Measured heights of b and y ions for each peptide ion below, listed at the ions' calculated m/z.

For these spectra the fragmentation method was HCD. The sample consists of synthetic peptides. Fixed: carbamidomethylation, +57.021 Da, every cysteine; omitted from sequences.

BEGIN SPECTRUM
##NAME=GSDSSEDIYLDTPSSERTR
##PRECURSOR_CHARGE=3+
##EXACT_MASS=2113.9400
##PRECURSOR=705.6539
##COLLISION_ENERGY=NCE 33
m/z|INTENSITY [%]|Ion
145.061|18|b2
175.119|17|y1
260.088|10|b3
276.167|2|y2
347.120|9|b4
416.717|9|y7^2
467.241|100|y8^2
524.755|20|y9^2
581.297|25|y10^2
662.828|84|y11^2
719.370|66|y12^2
776.884|69|y13^2
832.427|22|y7
841.405|57|y14^2
884.921|76|y15^2
928.437|61|y16^2
933.475|27|y8
985.951|35|y17^2
1048.502|4|y9
END SPECTRUM

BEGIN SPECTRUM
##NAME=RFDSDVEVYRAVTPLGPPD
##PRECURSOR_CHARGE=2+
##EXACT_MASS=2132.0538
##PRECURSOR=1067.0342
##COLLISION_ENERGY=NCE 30
m/z|INTENSITY [%]|Ion
134.045|3|y1
231.098|16|y2
304.177|10|b2
328.150|40|y3
385.172|16|y4
419.204|77|b3
506.236|5|b4
595.309|22|y6
621.263|100|b5
634.307|5|b10^2
696.356|9|y7
719.360|9|b12^2
769.884|16|b13^2
849.374|14|b7
874.952|20|b15^2
903.463|24|b16^2
948.442|10|b8
951.989|5|b17^2
1000.515|10|b18^2
1185.626|7|y11
1284.695|12|y12
1413.737|6|y13
1512.806|50|y14
1714.865|19|y16
END SPECTRUM

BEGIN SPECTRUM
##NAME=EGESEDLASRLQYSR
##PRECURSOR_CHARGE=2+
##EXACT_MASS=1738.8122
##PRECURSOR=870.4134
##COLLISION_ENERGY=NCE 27
m/z|INTENSITY [%]|Ion
175.119|5|y1
262.151|3|y2
425.214|4|y3
547.309|100|y9^2
553.273|3|y4
604.823|27|y10^2
647.216|3|b6
666.357|5|y5
712.860|39|y12^2
777.381|4|y13^2
805.892|71|y14^2
1093.611|3|y9
END SPECTRUM

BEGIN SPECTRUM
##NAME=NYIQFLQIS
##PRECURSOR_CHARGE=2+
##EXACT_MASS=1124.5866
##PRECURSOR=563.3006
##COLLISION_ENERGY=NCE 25
m/z|INTENSITY [%]|Ion
106.050|16|y1
219.134|67|y2
278.114|39|b2
347.193|12|y3
391.198|47|b3
519.256|34|b4
666.325|84|b5
779.409|81|b6
907.467|100|b7
END SPECTRUM

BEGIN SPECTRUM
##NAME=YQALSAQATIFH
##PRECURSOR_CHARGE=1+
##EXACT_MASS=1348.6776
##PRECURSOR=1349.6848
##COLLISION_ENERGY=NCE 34
m/z|INTENSITY [%]|Ion
156.077|70|y1
292.129|68|b2
303.145|74|y2
363.166|100|b3
416.229|14|y3
476.250|18|b4
517.277|28|y4
563.282|10|b5
588.314|26|y5
634.320|15|b6
716.373|8|y6
762.378|11|b7
787.410|9|y7
833.415|7|b8
874.442|9|y8
934.463|6|b9
987.526|5|y9
1058.563|4|y10
END SPECTRUM

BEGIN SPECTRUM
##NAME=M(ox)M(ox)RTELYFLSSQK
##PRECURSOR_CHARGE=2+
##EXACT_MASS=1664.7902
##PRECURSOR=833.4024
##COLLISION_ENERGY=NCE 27
m/z|INTENSITY [%]|Ion
275.171|38|y2
362.203|100|y3
449.235|97|y4
552.746|44|b8^2
562.320|93|y5
709.388|36|y6
957.417|29|b7
1104.485|49|b8
1217.569|91|b9
END SPECTRUM

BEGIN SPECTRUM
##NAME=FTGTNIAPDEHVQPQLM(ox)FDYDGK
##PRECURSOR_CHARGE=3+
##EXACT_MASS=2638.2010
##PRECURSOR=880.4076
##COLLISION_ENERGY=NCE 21
m/z|INTENSITY [%]|Ion
204.134|9|y2
249.123|9|b2
407.193|8|b4
482.225|8|y4
615.279|12|y10^2
634.320|20|b6
705.357|7|b7
705.836|14|b13^2
802.409|60|b8
861.893|13|y14^2
917.436|9|b9
967.933|63|y16^2
1003.452|100|y17^2
1004.439|55|y8
1059.994|26|y18^2
1117.015|19|y19^2
1196.050|19|y21^2
1229.551|21|y10
END SPECTRUM

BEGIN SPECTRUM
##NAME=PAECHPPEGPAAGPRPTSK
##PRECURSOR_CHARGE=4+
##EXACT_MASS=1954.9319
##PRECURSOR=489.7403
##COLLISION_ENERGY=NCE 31
m/z|INTENSITY [%]|Ion
147.113|14|y1
169.097|14|b2
346.645|4|b6^2
422.226|9|y13^3
454.577|100|y14^3
458.170|5|b4
488.203|12|b9^2
491.277|5|y10^2
500.264|5|y15^3
519.788|17|y11^2
553.607|9|y16^3
574.939|10|b17^3
595.229|38|b5
596.621|20|y17^3
603.949|9|b18^3
620.300|61|y18^3
632.836|37|y13^2
681.362|60|y14^2
742.421|8|y7
749.892|7|y15^2
813.458|5|y8
END SPECTRUM

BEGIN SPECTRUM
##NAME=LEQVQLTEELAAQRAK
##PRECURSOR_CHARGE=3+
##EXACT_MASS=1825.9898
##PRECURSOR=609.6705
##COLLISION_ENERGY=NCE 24
m/z|INTENSITY [%]|Ion
147.113|1|y1
218.150|1|y2
243.134|28|b2
287.177|1|y5^2
322.696|1|y6^2
371.193|12|b3
374.251|1|y3
379.238|1|y7^2
443.759|1|y8^2
470.261|4|b4
502.310|1|y4
508.280|2|y9^2
558.804|9|y10^2
573.347|2|y5
598.320|2|b5
615.346|14|y11^2
644.384|3|y6
679.375|33|y12^2
711.404|1|b6
728.910|40|y13^2
757.468|1|y7
792.939|100|y14^2
805.431|1|b14^2
812.451|1|b7
857.460|22|y15^2
886.510|1|y8
1015.553|1|y9
1070.536|1|b9
1116.601|1|y10
1229.685|1|y11
1357.743|1|y12
END SPECTRUM